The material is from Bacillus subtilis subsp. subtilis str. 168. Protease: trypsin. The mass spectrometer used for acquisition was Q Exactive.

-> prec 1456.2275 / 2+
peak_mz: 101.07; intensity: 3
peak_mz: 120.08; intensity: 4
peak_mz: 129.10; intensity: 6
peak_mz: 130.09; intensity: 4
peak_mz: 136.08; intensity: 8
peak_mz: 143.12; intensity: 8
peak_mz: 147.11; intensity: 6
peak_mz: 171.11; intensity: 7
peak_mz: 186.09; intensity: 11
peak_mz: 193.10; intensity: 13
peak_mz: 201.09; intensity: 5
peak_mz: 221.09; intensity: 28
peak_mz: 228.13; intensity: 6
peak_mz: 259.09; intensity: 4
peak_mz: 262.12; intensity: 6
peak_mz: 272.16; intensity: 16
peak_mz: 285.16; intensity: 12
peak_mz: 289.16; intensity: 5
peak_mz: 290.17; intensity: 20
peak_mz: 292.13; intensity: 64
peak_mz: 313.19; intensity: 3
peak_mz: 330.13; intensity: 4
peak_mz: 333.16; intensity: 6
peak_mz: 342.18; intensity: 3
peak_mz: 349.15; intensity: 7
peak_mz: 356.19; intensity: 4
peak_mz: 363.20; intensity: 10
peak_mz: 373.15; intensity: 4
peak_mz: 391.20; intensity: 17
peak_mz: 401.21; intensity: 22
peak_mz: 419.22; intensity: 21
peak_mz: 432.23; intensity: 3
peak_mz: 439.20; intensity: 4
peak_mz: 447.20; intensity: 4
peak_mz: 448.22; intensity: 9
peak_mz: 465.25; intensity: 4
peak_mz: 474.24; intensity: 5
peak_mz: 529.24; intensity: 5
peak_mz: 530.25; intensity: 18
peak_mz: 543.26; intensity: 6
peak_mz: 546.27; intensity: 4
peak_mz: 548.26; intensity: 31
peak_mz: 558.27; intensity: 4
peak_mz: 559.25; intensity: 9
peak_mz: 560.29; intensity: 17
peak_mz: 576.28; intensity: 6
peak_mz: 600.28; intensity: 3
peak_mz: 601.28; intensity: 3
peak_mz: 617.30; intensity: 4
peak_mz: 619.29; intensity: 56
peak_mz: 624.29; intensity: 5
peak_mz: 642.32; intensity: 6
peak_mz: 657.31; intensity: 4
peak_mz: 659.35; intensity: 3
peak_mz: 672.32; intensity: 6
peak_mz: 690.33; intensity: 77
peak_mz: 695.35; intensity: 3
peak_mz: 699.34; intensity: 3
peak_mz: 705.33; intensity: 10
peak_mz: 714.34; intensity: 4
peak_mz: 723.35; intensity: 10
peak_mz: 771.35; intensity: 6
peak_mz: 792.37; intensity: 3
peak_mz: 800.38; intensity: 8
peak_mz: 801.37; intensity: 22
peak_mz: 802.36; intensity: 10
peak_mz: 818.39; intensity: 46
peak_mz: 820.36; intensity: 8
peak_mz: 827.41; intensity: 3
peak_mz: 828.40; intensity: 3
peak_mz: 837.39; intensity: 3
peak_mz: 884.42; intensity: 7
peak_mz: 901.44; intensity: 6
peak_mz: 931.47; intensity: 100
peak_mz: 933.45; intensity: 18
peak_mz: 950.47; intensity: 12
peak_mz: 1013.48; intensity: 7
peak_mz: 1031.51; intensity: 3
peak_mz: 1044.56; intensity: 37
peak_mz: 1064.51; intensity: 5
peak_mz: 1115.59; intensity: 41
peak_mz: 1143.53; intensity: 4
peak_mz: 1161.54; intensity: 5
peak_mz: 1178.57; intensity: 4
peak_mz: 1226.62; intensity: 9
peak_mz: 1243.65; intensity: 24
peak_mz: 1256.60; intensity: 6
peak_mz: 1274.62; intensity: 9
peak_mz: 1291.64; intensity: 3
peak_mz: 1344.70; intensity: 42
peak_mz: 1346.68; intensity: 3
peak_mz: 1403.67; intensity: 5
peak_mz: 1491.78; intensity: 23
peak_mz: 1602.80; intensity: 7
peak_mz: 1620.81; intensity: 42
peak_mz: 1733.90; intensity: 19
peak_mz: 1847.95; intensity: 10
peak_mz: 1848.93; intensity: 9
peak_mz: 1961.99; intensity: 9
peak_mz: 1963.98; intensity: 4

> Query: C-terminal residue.
Lysine [K].

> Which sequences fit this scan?
GYAVGQFNLNNLEFTQAILQAAEEE(+14.02)K
Estimated confidence: 90%

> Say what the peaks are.
101.07,imm Q
120.08,imm F
129.10,y1-H2O
130.09,y1-NH3
136.08,imm Y
143.12,internal AV-CO
147.11,y1
171.11,internal AV
186.09,internal GQ
193.10,a2
201.09,internal AE
221.09,b2
228.13,internal NL
259.09,internal EE
262.12,internal FN
272.16,y2-H2O
285.16,internal VGQ
290.17,y2
292.13,b3
313.19,internal QAI
330.13,internal AEE
333.16,internal GQF
342.18,internal NLN
356.19,internal AVGQ
363.20,a4
391.20,b4
401.21,y3-H2O
419.22,y3
432.23,internal VGQF
447.20,internal GQFN
448.22,b5
530.25,y4-H2O
548.26,y4
558.27,b6-H2O
559.25,b6-NH3
576.28,b6
601.28,y5-H2O
619.29,y5
672.32,y6-H2O
690.33,y6
695.35,a7
723.35,b7
800.38,y7-H2O
801.37,y7-NH3
818.39,y7
820.36,b8-NH3
837.39,b8
931.47,y8
933.45,b9-NH3
950.47,b9
1044.56,y9
1064.51,b10
1115.59,y10
1161.54,b11-NH3
1178.57,b11
1243.65,y11
1274.62,b12-NH3
1291.64,b12
1344.70,y12
1403.67,b13-NH3
1491.78,y13
1602.80,y14-H2O
1620.81,y14
1733.90,y15
1847.95,y16
1961.99,y17

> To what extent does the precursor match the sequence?
Calculated m/z 1456.2273 implies an error of +0.2 ppm.

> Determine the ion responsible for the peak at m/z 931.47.
m/z 931.47 is due to y8, that is, the last 8 residues (LQAAEEEK), charge 1+.